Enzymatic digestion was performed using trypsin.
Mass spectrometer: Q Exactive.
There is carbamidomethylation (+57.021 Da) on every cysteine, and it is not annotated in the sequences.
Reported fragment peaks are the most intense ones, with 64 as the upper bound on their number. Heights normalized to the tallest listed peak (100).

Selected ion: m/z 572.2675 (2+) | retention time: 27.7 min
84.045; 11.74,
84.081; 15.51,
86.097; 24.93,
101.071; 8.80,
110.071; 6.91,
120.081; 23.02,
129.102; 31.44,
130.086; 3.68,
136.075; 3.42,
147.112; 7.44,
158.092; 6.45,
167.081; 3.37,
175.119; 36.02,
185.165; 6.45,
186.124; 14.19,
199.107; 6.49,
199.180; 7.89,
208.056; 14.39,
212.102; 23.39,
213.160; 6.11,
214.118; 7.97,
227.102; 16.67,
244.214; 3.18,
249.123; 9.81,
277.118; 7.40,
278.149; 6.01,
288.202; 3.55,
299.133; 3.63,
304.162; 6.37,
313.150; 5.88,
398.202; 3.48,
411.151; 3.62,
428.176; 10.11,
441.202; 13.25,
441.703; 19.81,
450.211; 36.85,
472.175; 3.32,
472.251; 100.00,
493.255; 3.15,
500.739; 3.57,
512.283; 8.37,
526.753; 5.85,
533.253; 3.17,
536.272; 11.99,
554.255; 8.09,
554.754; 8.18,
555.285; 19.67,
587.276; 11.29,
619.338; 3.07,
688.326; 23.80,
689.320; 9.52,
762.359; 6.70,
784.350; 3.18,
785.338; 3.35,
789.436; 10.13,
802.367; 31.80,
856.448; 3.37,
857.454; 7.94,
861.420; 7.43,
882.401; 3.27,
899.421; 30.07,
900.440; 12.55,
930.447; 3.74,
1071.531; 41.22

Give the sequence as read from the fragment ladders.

With a charge of 2+, the precursor at m/z 572.2675 amounts to 1142.520 Da as a neutral molecule.

For the y series, read from the C-terminus and start from water plus a proton (19.018):
y1 175.119: +156.101 = R
y2 304.162: +129.043 = E
y4 472.251: +168.089 = a gap, perhaps A + P
y5 587.276: +115.025 = D
y6 688.326: +101.050 = T
y7 802.367: +114.041 = N
y8 899.421: +97.054 = P
From the end of the y ladder to the whole peptide (MH+): 244.11 = a gap, perhaps F + P, or L/I + M, or M(+15.99) + P

Combined: (244.11 Da)PNTD(168.089 Da)ER. These steps give only the mass of each gap.

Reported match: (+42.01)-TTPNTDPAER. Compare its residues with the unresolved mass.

244.11: (+42.01)-TT, 244.106 by calculation
168.089: PA, 168.090 by calculation
Peptide mass: 1142.520 Da (calculated).

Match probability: 99%
Interpreted peaks: 175.119 [y1 +R], 304.162 [y2 +E], 472.251 [y4 +PA], 587.276 [y5 +D], 688.326 [y6 +T], 802.367 [y7 +N], 899.421 [y8 +P], 450.211 [y8 2+], 500.739 [y9 2+ +T], 158.092 [y1-NH3], 785.338 [y7-NH3], 882.401 [y8-NH3], 441.703 [y8-NH3 2+], 227.102 [b2-H2O], 199.107 [TP internal], 212.102 [PN internal], 313.150 [TPN internal], 428.176 [PNTD internal], 84.045 [imm E-H2O]